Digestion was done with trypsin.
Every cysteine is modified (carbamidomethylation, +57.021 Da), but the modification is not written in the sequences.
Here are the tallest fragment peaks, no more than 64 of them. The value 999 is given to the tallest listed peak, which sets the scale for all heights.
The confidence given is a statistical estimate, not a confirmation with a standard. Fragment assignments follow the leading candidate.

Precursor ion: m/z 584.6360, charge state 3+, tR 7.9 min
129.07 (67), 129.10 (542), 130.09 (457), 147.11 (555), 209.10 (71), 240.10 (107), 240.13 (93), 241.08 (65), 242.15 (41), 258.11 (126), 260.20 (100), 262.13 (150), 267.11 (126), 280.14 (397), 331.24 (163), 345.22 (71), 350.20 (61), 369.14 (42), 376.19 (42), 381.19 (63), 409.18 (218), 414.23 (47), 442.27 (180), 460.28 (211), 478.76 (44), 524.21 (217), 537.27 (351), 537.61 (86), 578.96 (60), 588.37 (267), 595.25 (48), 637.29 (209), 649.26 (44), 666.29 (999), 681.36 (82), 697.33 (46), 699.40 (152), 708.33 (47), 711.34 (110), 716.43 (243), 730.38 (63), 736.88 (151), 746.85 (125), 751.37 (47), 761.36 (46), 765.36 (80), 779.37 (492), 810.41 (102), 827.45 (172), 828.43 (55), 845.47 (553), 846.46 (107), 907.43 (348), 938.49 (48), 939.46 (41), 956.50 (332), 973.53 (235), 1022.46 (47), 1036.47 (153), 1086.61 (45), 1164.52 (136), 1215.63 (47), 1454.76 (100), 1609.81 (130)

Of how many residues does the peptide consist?
15 amino acid residues.

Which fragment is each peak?
147.11: y1 +K | 260.20: y2 +L | 331.24: y3 +A | 460.28: y4 +E | 588.37: y5 +K | 716.43: y6 +Q | 845.47: y7 +E | 973.53: y8 +Q | 1086.61: y9 +L | 736.88: y12^2 +EQE | 1609.81: y13 +H | 280.14: b3 +AAH | 409.18: b4 +E | 666.29: b6 +QE | 779.37: b7 +L | 907.43: b8 +Q | 1036.47: b9 +E | 1164.52: b10 +Q | 711.34: b12^2 +KE | 746.85: b13^2 +A | 129.10: y1-18 | 130.09: y1-17 | 442.27: y4-18 | 699.40: y6-17 | 350.20: y6-17^2 | 414.23: y7-18^2 | 956.50: y8-17 | 478.76: y8-17^2 | 1454.76: y12-18 | 262.13: b3-18 | 649.26: b6-17 | 761.36: b7-18 | 381.19: a4 | 751.37: a7 | 578.96: parent-17^3 | 209.10: internal AH | 240.10: internal EQ-18 | 242.15: internal LQ | 258.11: internal EQ | 267.11: internal HE | 524.21: internal HEQE

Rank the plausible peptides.
AAHEQELQEQKEALK - 99%